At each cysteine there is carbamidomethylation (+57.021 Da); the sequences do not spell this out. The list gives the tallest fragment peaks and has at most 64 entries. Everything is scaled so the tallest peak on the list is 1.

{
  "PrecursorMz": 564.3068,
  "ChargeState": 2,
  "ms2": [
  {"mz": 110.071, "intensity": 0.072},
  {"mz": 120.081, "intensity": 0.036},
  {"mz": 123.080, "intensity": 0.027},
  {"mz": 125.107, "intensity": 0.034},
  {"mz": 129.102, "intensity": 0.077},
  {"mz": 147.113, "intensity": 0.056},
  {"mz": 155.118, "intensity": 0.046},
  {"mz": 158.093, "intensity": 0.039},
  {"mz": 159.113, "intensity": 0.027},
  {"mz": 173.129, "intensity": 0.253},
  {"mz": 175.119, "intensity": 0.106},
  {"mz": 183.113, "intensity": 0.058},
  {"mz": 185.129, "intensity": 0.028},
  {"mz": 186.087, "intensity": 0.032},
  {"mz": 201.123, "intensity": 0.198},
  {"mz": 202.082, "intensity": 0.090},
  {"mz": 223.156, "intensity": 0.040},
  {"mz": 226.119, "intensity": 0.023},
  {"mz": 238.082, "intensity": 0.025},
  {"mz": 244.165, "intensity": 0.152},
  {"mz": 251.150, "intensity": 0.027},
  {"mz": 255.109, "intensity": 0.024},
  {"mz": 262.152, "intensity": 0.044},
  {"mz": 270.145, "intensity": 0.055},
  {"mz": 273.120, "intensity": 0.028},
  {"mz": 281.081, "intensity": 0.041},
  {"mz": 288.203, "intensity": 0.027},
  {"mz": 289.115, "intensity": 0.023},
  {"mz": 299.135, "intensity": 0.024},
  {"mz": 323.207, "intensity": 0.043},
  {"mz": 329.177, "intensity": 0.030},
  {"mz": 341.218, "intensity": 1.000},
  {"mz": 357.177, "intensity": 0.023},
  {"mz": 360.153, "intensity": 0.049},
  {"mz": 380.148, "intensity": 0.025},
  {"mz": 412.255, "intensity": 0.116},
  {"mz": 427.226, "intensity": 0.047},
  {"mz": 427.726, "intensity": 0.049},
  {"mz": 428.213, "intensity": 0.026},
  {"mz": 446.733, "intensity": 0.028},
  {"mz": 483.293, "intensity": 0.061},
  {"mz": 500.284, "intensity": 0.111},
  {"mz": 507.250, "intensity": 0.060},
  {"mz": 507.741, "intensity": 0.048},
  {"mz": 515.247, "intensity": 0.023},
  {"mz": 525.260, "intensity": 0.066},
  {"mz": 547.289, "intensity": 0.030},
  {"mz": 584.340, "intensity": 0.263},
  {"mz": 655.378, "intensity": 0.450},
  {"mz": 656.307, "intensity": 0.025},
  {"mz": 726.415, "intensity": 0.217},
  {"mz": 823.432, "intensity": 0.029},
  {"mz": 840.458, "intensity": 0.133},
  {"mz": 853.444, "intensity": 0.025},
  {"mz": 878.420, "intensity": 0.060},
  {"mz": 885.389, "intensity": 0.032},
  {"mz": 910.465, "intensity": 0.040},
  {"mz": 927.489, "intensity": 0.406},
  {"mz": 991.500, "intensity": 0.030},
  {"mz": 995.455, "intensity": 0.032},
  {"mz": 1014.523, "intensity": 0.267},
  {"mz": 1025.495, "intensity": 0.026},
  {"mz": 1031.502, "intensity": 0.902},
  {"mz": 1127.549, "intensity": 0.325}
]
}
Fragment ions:
y1+ +K	147.113
y2+ +P	244.165
y3+ +P	341.218
y4+ +A	412.255
y5+ +A	483.293
y6+ +T	584.340
y7+ +A	655.378
y8+ +A	726.415
y9+ +N	840.458
y10+ +S	927.489
y11+ +S	1014.523
b2+ +LS	201.123
y1-H2O+	129.102
y3-H2O+	323.207
y9-NH3+	823.432
y10-NH3+	910.465
b2-H2O+	183.113
b3-H2O+	270.145
a2+	173.129
NA-CO internal	158.093
NA internal	186.087
SN internal	202.082
SNA-H2O internal	255.109
SNA internal	273.120
SSN internal	289.115
SSNA internal	360.153
Best match: LSSNAATAAPPK
P(correct): 0.99
Mods: none | Elemental formula: C48H82N14O17 | Error: +0.7 ppm | Share of listed intensity explained: 61% | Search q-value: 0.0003 | Precursor neutral mass: 1126.599 Da

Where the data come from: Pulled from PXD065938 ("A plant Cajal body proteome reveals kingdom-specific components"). Organism of origin: Nicotiana benthamiana. Recorded for this sample: material: leaf nuclear fractions and isolated Cajal bodies; extract: fluorescence-activated sorted nuclei and particles, crosslink reversed; method: label-free, Orbitrap Exploris 480, top20 HCD; pooled peak list. Peptides were produced with trypsin as the protease. Note that fragments of known charge are reported as if singly charged.